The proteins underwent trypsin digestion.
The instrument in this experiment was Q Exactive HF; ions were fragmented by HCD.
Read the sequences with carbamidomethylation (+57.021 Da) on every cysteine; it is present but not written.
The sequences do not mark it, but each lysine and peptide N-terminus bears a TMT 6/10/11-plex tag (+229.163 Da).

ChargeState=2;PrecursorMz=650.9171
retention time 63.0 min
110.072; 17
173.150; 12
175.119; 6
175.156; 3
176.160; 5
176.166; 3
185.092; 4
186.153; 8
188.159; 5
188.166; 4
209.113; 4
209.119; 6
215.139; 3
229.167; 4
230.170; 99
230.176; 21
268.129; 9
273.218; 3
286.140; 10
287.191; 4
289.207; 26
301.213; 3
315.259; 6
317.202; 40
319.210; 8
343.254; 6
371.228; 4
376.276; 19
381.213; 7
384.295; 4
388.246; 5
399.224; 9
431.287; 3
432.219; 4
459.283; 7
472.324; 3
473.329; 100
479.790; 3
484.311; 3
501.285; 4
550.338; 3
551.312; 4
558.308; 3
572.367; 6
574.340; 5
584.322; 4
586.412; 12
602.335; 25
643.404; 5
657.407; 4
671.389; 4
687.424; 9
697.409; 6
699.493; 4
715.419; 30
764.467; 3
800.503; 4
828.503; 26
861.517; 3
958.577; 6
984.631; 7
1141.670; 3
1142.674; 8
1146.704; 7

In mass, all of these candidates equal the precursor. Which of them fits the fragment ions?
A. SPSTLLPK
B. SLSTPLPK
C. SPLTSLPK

Answer: A, SPSTLLPK. The number of matched b and y ions is 10 for A, 7 for B and 7 for C.

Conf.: very high
Matched peaks: int(PS) at 185.092; int(TL) at 215.139; intact tag at 230.170; int(PST-H2O) at 268.129; int(PST) at 286.140; a1 at 289.207; b1 at 317.202; y1 at 376.276; int(PSTL) at 399.224; y2 at 473.329; b3 at 501.285; a4 at 574.340; b4-H2O at 584.322; y3 at 586.412; b4 at 602.335; a5 at 687.424; b5-H2O at 697.409; y4 at 699.493; b5 at 715.419; a6 at 800.503; b6 at 828.503; y7 at 984.631